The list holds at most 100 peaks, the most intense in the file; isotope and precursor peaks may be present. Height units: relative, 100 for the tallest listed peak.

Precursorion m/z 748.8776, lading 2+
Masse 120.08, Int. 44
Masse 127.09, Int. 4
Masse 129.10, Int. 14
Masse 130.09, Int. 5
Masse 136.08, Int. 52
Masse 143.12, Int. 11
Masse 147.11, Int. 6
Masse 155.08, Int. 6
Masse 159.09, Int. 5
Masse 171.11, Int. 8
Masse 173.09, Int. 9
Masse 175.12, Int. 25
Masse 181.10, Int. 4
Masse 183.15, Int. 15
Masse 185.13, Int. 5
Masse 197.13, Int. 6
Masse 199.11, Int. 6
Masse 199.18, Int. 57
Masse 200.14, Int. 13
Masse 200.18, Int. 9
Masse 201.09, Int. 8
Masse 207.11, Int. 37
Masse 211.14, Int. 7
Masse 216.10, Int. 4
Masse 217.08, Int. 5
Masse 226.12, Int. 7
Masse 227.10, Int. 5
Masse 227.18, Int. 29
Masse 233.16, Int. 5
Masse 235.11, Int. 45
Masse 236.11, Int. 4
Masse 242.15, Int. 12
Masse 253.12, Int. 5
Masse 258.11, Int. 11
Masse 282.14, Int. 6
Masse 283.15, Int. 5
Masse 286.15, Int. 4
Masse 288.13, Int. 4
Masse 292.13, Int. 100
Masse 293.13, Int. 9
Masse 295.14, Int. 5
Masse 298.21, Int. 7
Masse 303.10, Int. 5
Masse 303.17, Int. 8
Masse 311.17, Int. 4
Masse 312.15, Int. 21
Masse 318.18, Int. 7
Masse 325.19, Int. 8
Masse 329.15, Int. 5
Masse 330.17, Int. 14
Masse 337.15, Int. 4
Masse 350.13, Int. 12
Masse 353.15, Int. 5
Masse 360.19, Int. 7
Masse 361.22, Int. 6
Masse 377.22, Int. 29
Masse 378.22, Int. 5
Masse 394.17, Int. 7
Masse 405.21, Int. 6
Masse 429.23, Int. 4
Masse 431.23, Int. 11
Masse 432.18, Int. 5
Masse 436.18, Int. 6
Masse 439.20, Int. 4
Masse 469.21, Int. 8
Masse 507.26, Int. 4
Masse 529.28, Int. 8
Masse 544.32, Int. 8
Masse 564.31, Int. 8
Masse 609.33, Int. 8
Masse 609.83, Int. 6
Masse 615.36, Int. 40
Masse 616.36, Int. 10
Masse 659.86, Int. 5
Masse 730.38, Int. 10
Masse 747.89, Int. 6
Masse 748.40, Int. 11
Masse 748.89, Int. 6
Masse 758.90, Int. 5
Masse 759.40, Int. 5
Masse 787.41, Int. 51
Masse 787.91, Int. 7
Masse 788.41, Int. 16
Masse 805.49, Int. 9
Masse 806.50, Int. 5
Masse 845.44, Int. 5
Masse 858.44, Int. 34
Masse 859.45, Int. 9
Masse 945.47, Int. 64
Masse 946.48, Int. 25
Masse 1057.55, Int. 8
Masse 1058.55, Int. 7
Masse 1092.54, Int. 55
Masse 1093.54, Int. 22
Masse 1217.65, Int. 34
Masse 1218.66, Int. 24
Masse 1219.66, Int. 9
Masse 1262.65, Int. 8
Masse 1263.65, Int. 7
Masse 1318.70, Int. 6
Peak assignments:
175.12: y1 +R
303.17: y2 +Q
431.23: y3 +Q
544.32: y4 +L
615.36: y5 +A
730.38: y6 +D
787.41: y7 +G
858.44: y8 +A
945.47: y9 +S
1092.54: y10 +F
1262.65: y12 +GL
235.11: b2 +YA
292.13: b3 +G
405.21: b4 +L
286.15: y2-NH3
207.11: a2
377.22: a4
143.12: int. GL-CO
171.11: int. GL
185.13: int. AL
216.10: int. SAG
242.15: int. LQ
318.18: int. GLF
120.08: imm F
136.08: imm Y
236.11: b2 isotope
293.13: b3 isotope
378.22: a4 isotope
616.36: y5 isotope
788.41: y7 isotope
859.45: y8 isotope
946.48: y9 isotope
1093.54: y10 isotope
1263.65: y12 isotope
Best match: YAGLFSAGDALQQR, 99%
Formula: C66H101N19O21 | Calculated mass: 1495.7419 Da | Error: -0.9 ppm | Intensity explained: 58% | Bonds covered: 12 of 13 | Source protein: Mpv17-like protein (Mpv17l, Q99MS3) | Position in protein: 24-37 | Organism: Mus musculus

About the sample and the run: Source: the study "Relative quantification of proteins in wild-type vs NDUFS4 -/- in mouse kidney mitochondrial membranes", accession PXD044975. Sampled organism(s): Mus musculus. Sample conditions: material: kidney mitochondrial membranes; genotype: wild type; health: healthy; time: age 4-5 weeks. Protein cleavage by trypsin. The peptide ions were fragmented by HCD; the mass spectrometer was Q Exactive HF.